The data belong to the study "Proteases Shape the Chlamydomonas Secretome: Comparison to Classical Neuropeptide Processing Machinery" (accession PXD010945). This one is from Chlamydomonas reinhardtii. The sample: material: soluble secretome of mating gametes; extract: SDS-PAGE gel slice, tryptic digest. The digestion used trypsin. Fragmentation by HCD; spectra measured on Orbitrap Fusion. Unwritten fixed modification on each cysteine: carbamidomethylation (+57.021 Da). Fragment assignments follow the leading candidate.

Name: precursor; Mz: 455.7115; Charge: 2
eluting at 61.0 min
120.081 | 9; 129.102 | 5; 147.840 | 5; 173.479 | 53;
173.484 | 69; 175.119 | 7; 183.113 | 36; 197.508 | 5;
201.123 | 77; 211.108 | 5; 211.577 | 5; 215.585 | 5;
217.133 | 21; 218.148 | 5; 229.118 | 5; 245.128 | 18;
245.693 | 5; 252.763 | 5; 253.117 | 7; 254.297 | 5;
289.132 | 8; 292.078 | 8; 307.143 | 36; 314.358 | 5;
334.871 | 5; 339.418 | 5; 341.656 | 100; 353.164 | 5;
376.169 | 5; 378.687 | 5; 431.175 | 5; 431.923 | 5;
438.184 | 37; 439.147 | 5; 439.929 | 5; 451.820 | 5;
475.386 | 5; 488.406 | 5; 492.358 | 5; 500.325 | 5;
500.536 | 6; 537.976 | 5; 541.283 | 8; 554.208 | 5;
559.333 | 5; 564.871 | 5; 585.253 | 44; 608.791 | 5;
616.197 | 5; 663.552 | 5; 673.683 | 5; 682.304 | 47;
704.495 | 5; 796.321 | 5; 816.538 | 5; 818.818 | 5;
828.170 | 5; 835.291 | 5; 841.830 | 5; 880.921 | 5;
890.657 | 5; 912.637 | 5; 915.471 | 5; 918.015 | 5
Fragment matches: 307.14 is y2 +CK, 438.18 is y3 +M, 585.25 is y4 +F, 682.30 is y5 +P, 341.66 is y5++, 229.12 is b2 +EV, 129.10 is y1-H2O, 289.13 is y2-H2O, 211.11 is b2-H2O, 201.12 is a2, 217.13 is int PF-CO, 245.13 is int PF, 292.08 is int MC, 376.17 is int PFM, 439.15 is int FMC, 120.08 is Imm-F
First choice: EVPFMCK (0.95)
PTMs: only the fixed ones | Mass error: -0.4 ppm | Matched intensity: 53% | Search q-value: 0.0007 | Protein match: Serpin domain-containing protein (CHLRE_16g679550v5, A0A2K3CV60) | Residues: 211-217